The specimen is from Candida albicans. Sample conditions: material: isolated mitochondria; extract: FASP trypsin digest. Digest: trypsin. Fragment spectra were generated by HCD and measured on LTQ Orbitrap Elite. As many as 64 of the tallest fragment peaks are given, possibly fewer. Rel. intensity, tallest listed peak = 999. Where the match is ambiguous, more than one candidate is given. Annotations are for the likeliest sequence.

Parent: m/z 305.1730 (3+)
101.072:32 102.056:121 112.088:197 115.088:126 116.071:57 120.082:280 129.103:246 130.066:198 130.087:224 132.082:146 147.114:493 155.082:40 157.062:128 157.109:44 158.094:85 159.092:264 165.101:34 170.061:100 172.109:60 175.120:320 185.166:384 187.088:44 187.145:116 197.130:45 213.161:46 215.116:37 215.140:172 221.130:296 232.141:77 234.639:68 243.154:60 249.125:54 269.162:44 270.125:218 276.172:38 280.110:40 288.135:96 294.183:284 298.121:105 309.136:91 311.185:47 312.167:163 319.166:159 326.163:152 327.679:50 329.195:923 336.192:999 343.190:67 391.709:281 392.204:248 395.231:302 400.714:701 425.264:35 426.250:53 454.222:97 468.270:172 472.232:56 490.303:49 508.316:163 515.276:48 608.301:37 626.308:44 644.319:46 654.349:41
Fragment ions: 175.120 = y1 +R, 232.141 = y2 +G, 329.195 = y3 +P, 165.101 = y3++, 243.154 = y4++ +R, 336.192 = y5++ +W, 400.714 = y6++ +E, 157.109 = y1-H2O, 158.094 = y1-NH3, 215.116 = y2-NH3, 311.185 = y3-H2O, 312.167 = y3-NH3, 468.270 = y4-NH3, 234.639 = y4-NH3++, 654.349 = y5-NH3, 327.679 = y5-NH3++, 391.709 = y6-H2O++, 392.204 = y6-NH3++, 215.140 = a2, 155.082 = int. PG, 343.190 = int. WR, 454.222 = int. EWR-H2O, 472.232 = int. EWR, 102.056 = immonium E, 112.088 = immonium R-NH3, 159.092 = immonium W
Match: IEWRPGR
Match probability: 99%
Modified residues: none
Calculated monoisotopic mass: 912.4930 Da
Share of listed intensity explained: 51%
Bonds covered: 6 of 6
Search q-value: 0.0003
Protein match: Cytochrome c peroxidase, mitochondrial (CCP1, Q5AEN1)
Location: 195-201
Observed mass: 912.497 Da